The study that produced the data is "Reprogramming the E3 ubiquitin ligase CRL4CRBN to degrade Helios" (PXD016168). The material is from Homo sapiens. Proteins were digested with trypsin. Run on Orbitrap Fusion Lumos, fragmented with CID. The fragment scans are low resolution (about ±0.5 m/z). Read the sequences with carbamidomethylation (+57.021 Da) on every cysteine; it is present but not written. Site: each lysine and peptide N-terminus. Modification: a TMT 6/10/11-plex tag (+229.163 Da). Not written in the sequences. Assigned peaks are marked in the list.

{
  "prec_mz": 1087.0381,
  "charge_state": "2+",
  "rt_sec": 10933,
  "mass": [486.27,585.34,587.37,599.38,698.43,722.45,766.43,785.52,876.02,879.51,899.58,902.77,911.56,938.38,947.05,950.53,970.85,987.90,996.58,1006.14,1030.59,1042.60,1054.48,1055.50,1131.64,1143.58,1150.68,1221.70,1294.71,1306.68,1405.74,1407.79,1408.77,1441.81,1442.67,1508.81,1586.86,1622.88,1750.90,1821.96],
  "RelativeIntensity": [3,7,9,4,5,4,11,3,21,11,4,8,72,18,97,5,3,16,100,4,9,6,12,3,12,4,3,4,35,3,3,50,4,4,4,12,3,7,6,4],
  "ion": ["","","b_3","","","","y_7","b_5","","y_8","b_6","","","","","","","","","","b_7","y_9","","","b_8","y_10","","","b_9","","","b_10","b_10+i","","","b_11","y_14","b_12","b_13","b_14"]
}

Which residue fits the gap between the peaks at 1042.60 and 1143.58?
The residue mass of threonine (T) is 101.05, which matches the gap of 100.98.

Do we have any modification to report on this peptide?
Modifications to report: none.

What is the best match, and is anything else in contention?
ELDPTNMTYITNQAAVY (secure)